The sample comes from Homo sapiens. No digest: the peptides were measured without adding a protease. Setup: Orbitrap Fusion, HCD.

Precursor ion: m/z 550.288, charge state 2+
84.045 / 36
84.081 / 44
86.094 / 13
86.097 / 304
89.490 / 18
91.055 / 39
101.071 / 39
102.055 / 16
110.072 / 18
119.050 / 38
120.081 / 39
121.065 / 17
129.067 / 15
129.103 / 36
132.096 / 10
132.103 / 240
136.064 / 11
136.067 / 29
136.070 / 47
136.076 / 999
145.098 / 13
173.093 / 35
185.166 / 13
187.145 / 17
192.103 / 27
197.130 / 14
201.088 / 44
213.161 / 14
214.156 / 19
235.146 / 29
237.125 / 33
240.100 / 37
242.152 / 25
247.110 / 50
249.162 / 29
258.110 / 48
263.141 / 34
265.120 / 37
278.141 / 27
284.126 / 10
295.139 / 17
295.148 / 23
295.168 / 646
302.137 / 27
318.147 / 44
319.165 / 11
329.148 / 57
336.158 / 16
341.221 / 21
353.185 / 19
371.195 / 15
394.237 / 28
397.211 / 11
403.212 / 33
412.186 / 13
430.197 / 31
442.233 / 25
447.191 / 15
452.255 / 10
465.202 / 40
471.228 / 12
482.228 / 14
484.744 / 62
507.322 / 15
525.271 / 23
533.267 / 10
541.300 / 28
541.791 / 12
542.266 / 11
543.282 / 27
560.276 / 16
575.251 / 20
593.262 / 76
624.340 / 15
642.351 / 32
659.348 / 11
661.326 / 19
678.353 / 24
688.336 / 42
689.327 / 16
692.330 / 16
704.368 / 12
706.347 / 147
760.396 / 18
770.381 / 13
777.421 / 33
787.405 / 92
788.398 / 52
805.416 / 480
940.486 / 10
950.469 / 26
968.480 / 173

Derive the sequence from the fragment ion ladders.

Neutral precursor mass: 1098.561 Da, from m/z 550.288 at charge 2+.

Stepping through the y ions from the C-terminus, beginning from water plus a proton (19.018):
y1 132.103: +113.085 = L/I
y2 295.168: +163.065 = Y
y3 394.237: +99.069 = V
y4 507.322: +113.085 = L/I
MH+ exceeds the last y ion by 592.25, corresponding to a gap of unknown composition

b ladder as read from the N-terminus, with a proton (1.007) as the base:
b2 265.120: +264.113 = a gap that could be T + Y
b3 336.158: +71.038 = A
b4 465.202: +129.044 = E
b5 593.262: +128.060 = Q
b6 706.347: +113.085 = L/I
b7 805.416: +99.069 = V
b8 968.480: +163.064 = Y
From the last b ion up to MH+ less water: 113.08 = L/I

So far the sequence reads <264.113>AEQLVYL, with masses in place of the unread parts. I and L are not distinguished.

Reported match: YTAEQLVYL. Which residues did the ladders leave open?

Gap 264.113 -> YT (264.111)
The whole peptide comes to 1098.560 Da, against 1098.561 measured.

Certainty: firm
Labelled peaks:
  136.076 imm Y
  295.168 y2
  805.416 b7
  86.097 imm L/I
  132.103 y1
  968.480 b8
  706.347 b6
  787.405 b7-H2O
  593.262 b5
  329.148 int(AEQ)
  247.110 b2-H2O
  258.110 int(EQ)
  318.147 b3-H2O
  201.088 int(AE)
  688.336 b6-H2O
  465.202 b4
  101.071 imm Q
  265.120 b2
  240.100 int(EQ-H2O)
  84.045 imm E-H2O
  173.093 int(TA)
  263.141 int(VY)
  237.125 a2
  777.421 a7
  430.197 int(TAEQ)
  235.146 int(VY-CO)
  394.237 y3
  302.137 int(TAE)
  950.469 b8-H2O
  242.152 int(QL)
  442.233 int(AEQL)
  678.353 a6
  341.221 int(QLV)
  575.251 b5-H2O
  353.185 int(EQL-H2O)
  214.156 int(QL-CO)
  336.158 b3
  102.055 imm E
  447.191 b4-H2O
  507.322 y4
  371.195 int(EQL)
  213.161 int(LV)
  145.098 int(TA-CO)
  185.166 int(LV-CO)
  284.126 int(TAE-H2O)
  940.486 a8